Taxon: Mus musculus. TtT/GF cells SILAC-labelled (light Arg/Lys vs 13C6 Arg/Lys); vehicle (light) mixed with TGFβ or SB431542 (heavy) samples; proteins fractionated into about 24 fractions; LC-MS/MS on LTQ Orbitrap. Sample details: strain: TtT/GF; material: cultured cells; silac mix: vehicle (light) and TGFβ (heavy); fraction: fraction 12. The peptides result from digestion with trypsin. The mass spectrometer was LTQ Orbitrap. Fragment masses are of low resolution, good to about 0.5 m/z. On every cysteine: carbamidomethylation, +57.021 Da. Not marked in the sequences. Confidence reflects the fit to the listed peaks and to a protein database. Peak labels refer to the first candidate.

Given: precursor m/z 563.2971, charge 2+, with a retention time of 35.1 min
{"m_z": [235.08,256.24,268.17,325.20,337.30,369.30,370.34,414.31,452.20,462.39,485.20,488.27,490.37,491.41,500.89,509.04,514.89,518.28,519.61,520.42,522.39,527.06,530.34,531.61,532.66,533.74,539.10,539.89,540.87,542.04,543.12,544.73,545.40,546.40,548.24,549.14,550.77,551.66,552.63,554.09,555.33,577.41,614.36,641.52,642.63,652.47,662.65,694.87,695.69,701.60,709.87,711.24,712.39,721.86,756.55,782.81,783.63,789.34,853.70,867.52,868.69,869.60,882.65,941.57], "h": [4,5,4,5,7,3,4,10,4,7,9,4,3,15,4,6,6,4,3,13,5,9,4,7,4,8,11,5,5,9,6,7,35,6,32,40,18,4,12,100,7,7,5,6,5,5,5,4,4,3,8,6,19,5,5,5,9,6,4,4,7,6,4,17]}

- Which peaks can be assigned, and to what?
  325.20: b4-18; 337.30: y3; 414.31: b5; 549.14: y5; 554.09: prec-18^2; 577.41: b6; 712.39: y6; 783.63: y7; 941.57: y9

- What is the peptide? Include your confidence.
  LASAAYPDPSK[Label:13C(6)]
Reliability: 99%

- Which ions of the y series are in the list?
  y3, y5, y6, y7 and y9.

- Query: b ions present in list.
  b5 and b6.

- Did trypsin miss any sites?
  The peptide contains none.